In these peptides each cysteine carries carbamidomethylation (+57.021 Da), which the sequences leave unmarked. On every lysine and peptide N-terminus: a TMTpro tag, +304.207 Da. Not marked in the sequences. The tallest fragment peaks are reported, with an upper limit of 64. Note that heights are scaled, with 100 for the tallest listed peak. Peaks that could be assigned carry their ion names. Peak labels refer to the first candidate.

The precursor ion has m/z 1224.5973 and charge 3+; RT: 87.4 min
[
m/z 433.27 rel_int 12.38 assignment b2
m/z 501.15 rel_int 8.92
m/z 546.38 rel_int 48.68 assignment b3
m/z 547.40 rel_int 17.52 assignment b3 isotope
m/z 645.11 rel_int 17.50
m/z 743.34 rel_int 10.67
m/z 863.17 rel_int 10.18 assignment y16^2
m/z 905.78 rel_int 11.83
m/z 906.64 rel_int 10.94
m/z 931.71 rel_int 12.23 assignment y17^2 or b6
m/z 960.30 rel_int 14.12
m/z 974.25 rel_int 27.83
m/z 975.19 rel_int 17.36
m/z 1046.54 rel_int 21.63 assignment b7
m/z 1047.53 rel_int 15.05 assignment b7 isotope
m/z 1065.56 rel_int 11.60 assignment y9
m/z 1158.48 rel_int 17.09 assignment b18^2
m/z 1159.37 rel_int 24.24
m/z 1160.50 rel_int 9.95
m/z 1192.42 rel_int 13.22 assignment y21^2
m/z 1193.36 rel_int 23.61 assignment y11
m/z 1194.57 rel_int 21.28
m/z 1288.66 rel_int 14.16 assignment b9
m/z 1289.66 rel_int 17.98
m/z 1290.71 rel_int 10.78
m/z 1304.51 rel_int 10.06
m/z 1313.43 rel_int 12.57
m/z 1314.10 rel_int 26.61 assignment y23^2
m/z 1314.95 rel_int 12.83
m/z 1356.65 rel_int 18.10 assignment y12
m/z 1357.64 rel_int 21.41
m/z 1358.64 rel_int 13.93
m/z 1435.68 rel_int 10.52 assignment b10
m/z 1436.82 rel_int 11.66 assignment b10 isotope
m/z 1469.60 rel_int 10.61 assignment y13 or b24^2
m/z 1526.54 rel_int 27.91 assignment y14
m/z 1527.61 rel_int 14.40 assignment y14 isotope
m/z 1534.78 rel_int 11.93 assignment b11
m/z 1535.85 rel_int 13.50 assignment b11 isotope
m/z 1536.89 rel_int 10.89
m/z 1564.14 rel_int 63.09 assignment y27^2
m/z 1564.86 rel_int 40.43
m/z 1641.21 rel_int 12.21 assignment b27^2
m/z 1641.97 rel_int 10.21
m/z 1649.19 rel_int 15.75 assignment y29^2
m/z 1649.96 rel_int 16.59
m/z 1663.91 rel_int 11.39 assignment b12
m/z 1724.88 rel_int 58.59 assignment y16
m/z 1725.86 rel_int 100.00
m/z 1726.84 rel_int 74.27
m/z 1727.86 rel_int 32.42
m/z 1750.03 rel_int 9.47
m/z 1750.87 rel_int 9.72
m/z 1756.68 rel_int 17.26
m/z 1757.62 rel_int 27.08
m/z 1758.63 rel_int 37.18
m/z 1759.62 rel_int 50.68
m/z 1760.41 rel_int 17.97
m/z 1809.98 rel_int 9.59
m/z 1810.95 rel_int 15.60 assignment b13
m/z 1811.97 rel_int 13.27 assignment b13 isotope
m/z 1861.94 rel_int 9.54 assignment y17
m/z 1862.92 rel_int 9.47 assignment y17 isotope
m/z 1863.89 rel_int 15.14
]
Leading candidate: AGLPCQDLEFVQ(+0.98)FHPTGIYGAGCLITEGCR
Estimated confidence: 65%
Alternative assignments: AGLPCQDLEFVQFHPTGIYGAGCLITEGCR selected as M+1, 20%; AGLPCQ(+0.98)DLEFVQFHPTGIYGAGCLITEGCR, 10%
Source protein: Succinate dehydrogenase [ubiquinone] flavoprotein subunit, mitochondrial (SDHA, P31040)

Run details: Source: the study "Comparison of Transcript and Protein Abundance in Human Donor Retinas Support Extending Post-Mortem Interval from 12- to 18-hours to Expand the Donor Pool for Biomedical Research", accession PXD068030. The sample material stems from Homo sapiens. The sample: material: retina (macular punch inferior to fovea); mixed in multiplex: post-mortem interval 12 h and 18 h, 7 donors; fraction: high pH fraction 29% acetonitrile. Protease: trypsin. Instrument: Orbitrap Eclipse (fragmentation by CID). Fragment masses are of low resolution, good to about 0.5 m/z.